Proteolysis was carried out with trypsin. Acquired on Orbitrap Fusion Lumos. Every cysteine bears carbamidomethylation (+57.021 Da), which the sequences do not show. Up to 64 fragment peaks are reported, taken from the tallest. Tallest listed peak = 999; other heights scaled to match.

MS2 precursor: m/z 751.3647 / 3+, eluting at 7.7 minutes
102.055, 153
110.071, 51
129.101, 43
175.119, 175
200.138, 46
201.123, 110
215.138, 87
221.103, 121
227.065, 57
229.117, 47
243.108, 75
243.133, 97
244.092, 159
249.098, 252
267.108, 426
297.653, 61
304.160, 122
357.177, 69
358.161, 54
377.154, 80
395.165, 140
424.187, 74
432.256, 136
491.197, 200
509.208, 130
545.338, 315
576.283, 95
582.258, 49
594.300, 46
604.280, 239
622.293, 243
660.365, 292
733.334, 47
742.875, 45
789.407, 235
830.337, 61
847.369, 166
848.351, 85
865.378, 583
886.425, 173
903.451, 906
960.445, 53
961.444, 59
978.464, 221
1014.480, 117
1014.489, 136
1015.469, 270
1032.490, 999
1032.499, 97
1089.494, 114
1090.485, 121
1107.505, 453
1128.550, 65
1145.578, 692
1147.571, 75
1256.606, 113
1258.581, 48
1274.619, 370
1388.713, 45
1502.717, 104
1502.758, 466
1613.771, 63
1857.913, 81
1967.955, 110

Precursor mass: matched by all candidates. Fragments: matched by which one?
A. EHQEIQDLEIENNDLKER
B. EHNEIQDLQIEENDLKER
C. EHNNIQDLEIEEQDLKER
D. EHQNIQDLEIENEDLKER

Candidate D: EHQNIQDLEIENEDLKER. Number of matched b and y ions: 8 for A, 10 for B, 6 for C and 19 for D.

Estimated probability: 99%
Ion assignments:
* 102.055 = a1
* 110.071 = imm H
* 175.119 = y1
* 201.123 = internal DL-CO
* 215.138 = internal LE-CO
* 229.117 = internal DL
* 243.108 = internal QN
* 243.133 = internal LE
* 244.092 = internal QD
* 249.098 = b2-H2O
* 267.108 = b2
* 304.160 = y2
* 357.177 = internal IQD
* 358.161 = internal DLE
* 377.154 = b3-H2O
* 395.165 = b3
* 424.187 = b7-H2O^2
* 432.256 = y3
* 491.197 = b4-H2O
* 509.208 = b4
* 545.338 = y4
* 594.300 = a5
* 604.280 = b5-H2O
* 622.293 = b5
* 660.365 = y5
* 789.407 = y6
* 847.369 = b7-H2O
* 848.351 = b7-NH3
* 865.378 = b7
* 886.425 = y7-NH3
* 903.451 = y7
* 960.445 = b8-H2O
* 961.444 = b8-NH3
* 978.464 = b8
* 1014.489 = y8-H2O
* 1015.469 = y8-NH3
* 1032.499 = y8
* 1089.494 = b9-H2O
* 1090.485 = b9-NH3
* 1107.505 = b9
* 1128.550 = y9-NH3
* 1145.578 = y9
* 1256.606 = y10-H2O
* 1274.619 = y10
* 1502.717 = y12
* 1613.771 = y13-NH3
* 1857.913 = y15
* 1967.955 = y16-H2O